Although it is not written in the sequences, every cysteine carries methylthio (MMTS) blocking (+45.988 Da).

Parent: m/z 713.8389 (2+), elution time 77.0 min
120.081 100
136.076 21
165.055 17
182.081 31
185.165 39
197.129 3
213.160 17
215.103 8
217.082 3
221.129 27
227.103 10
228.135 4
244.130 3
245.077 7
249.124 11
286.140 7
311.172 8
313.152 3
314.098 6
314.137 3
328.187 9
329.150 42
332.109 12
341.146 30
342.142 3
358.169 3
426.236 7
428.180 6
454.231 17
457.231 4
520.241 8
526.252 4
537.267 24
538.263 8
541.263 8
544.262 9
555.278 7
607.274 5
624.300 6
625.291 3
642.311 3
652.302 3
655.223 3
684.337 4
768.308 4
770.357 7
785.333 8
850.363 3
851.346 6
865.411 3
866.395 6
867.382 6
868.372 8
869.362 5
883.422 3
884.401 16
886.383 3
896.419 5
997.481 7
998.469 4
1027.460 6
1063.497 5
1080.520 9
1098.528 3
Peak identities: 120.081 -> imm F, 136.076 -> imm Y, 182.081 -> y1, 185.165 -> a2, 213.160 -> b2, 215.103 -> internal-VD, 217.082 -> internal-ES, 221.129 -> internal-TF-28, 227.103 -> internal-PE, 228.135 -> internal-NL, 245.077 -> internal-DE, 249.124 -> internal-TF, 314.098 -> internal-DES-18, 314.137 -> internal-ESP, 328.187 -> b3, 329.150 -> y2, 332.109 -> internal-DES, 341.146 -> internal-PEN, 428.180 -> internal-SPEN, 454.231 -> internal-PENL, 457.231 -> b4, 526.252 -> b5-18, 544.262 -> b5, 555.278 -> internal-PENLT, 770.357 -> b7, 865.411 -> y7-18, 866.395 -> b8-18, 867.382 -> b8-17, 883.422 -> y7, 884.401 -> b8, 997.481 -> b9, 1080.520 -> b10-18, 1098.528 -> b10
Candidate sequences:
* LVDESPENLTFY (very strong, 99%)
Modified residues: none; Monoisotopic mass: 1425.6664 Da; Matched intensity: 72%; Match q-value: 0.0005; Protein: Odorant-binding protein 1a (Obp1a, Q9D3H2); Species: Mus musculus; Neutral mass: 1425.663 Da; Peptide ends: one end was not made by the enzyme; Stretches of unproven order: L1-V2, P6-E7

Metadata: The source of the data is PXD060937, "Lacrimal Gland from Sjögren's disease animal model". The material is from Mus musculus. Sample conditions: material: lacrimal gland; strain: BALB/c; health: healthy control; time: 38 weeks of age; extract: urea lysate, S-Trap tryptic digest. Protease used: trypsin. Setup: Orbitrap Fusion ETD, HCD.